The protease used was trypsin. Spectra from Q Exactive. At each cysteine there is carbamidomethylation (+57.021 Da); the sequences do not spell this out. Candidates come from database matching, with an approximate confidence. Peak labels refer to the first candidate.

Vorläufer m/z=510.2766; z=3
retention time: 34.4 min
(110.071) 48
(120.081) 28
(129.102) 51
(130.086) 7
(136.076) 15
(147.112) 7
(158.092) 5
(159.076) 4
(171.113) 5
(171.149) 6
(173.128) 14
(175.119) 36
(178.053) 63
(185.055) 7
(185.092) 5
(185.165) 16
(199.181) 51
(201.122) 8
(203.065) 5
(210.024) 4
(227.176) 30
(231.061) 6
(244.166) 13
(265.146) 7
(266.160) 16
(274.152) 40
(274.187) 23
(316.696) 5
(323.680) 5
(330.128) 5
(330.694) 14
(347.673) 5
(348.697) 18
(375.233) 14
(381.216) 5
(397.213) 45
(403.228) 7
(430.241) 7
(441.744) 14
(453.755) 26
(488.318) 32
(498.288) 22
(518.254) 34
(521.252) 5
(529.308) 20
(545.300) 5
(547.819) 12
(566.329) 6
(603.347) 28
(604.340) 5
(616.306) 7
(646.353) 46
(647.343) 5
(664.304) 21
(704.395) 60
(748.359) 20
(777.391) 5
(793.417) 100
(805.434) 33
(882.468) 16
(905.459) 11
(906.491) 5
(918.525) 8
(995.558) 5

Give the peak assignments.
175.119 -> y1 +R | 375.233 -> y3 +SL | 488.318 -> y4 +L | 603.347 -> y5 +D | 704.395 -> y6 +T | 805.434 -> y7 +T | 403.228 -> y7^2 | 918.525 -> y8 +L | 266.160 -> b2 +HK | 521.252 -> b9^2 | 158.092 -> y1-NH3 | 110.071 -> imm H

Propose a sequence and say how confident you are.
HKPTM[Oxidation]LTTDLSLR (99%)